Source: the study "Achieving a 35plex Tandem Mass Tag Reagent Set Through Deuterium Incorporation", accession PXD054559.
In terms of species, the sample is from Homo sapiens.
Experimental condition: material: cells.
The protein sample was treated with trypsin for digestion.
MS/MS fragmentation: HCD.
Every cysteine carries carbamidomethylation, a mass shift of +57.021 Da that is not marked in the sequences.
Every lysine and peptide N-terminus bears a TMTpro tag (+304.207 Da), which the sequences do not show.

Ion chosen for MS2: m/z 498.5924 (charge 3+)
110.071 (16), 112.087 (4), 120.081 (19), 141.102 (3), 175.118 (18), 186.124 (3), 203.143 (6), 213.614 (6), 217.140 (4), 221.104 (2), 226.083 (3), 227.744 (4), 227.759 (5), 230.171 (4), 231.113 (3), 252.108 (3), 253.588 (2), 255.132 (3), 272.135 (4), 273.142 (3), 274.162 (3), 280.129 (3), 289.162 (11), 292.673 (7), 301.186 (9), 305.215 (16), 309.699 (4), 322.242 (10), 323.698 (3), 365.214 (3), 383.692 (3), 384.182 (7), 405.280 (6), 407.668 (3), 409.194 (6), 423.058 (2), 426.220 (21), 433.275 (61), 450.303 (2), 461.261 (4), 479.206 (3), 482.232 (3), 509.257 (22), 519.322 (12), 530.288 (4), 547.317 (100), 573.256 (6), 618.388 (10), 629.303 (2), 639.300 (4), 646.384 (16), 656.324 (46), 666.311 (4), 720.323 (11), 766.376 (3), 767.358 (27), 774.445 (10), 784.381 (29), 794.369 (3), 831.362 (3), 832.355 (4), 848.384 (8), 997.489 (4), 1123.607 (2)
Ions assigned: 175.118 y1 +R; 289.162 y2 +N; 426.220 y3 +H; 213.614 y3++; 573.256 y4 +M(ox); 720.323 y5 +F; 848.384 y6 +Q; 433.275 b1 +Q; 547.317 b2 +N; 646.384 b3 +V; 774.445 b4 +Q; 272.135 y2-NH3; 409.194 y3-NH3; 509.257 y4-CH4SO; 656.324 y5-CH4SO; 784.381 y6-CH4SO; 831.362 y6-NH3; 530.288 b2-NH3; 405.280 a1; 519.322 a2; 618.388 a3; 252.108 int. HN; 110.071 immonium H; 112.087 immonium R-NH3; 120.081 immonium F; 305.215 whole tag
Peptide candidates:
* QNVQFM(ox)HNR	0.99
Error: +1.6 ppm; Explained intensity: 73%; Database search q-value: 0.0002; From protein: Ubiquitin carboxyl-terminal hydrolase 9X (USP9X, Q93008); Organism: Homo sapiens; Neutral mass: 1492.755 Da; Order not shown by the fragments: none